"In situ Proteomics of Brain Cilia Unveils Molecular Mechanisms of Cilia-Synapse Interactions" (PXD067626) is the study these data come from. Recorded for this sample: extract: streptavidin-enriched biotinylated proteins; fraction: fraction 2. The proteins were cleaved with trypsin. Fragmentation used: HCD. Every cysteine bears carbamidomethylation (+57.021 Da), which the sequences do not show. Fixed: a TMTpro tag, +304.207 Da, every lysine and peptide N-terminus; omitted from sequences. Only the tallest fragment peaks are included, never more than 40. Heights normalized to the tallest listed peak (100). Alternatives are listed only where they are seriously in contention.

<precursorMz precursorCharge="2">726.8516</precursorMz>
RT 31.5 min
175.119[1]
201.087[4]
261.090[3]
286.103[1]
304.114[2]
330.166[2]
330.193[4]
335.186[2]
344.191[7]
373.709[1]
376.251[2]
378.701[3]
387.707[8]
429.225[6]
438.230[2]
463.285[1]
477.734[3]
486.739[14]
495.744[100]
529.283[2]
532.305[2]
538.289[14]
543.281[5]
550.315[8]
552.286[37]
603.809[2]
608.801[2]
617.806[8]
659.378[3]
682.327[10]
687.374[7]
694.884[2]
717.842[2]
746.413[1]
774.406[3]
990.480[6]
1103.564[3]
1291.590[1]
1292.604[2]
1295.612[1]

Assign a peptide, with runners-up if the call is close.
#1 ASSHSTDLMEA	99%

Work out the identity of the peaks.
201.087 is y2-H2O, 261.090 is ME internal, 286.103 is STD-H2O internal, 304.114 is STD internal, 330.166 is TDL internal, 376.251 is b1, 378.701 is b5-H2O²⁺, 387.707 is b5²⁺, 429.225 is b6-H2O²⁺, 438.230 is b6²⁺, 463.285 is b2, 486.739 is b7-H2O²⁺, 495.744 is b7²⁺, 532.305 is b3-H2O, 543.281 is b8-H2O²⁺, 550.315 is b3, 552.286 is b8²⁺, 608.801 is b9-H2O²⁺, 617.806 is b9²⁺, 659.378 is a4, 682.327 is b10²⁺, 687.374 is b4, 717.842 is precursor-H2O²⁺, 746.413 is a5, 774.406 is b5, 990.480 is b7, 1103.564 is b8

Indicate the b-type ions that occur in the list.
b1, b2, b3, b4, b5, b6, b7, b8, b9 and b10.

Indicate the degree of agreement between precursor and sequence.
By calculation the m/z is 726.8516, which means an error of 0.0 ppm.

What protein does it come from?
Isoform M1 of Pyruvate kinase PKM (Pkm, P52480-2), residues 401 to 411.

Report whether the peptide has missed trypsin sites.
There are none.